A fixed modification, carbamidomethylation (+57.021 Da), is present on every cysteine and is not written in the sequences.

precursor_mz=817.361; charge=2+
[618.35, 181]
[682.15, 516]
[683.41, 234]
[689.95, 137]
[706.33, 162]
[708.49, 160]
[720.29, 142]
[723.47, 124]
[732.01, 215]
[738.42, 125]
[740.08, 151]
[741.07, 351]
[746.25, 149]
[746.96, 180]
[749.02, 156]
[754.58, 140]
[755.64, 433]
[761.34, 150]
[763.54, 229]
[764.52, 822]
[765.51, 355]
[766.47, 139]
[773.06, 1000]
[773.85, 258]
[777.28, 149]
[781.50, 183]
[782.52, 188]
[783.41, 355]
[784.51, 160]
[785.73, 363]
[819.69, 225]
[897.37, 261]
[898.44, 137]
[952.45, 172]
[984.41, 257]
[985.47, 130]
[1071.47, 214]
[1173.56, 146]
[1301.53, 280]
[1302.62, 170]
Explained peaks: 952.45 (y9+) | 682.15 (b6+) | 783.41 (b7+ +T) | 897.37 (b8+ +N) | 984.41 (b9+ +S) | 1071.47 (b10+ +S) | 1301.53 (b12+ +TE) | 773.06 (b14++ +NE) | 784.51 (b7+ 13C) | 898.44 (b8+ 13C) | 985.47 (b9+ 13C) | 1302.62 (b12+ 13C)
Leading candidate: K[Label:13C(6)15N(2)]PDSM[Oxidation]VTNSSTENEA
Assignment confidence: 99%
PTMs: a heavy SILAC label on K1 and oxidation on M5
Calculated mass: 1632.7028 Da
Intensity explained: 37%
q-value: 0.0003
Observed mass: 1632.707 Da
Residues whose order the peaks leave open: K1-V6, T11-E12, N13-E14

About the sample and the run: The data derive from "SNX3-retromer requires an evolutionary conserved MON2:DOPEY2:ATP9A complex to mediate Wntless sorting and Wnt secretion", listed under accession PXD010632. Sample: Homo sapiens. Sample conditions: strain: RPE-1; material: cell lysate; extract: GFP nanotrap immunoprecipitation; silac channels: GFP (light), GFP-SNX3 (medium), GFP-SNX12 (heavy). Digestion of the proteins employed trypsin. Data were collected with CID fragmentation on LTQ Orbitrap Velos. Low-resolution MS/MS; allow 0.5 m/z on fragment masses.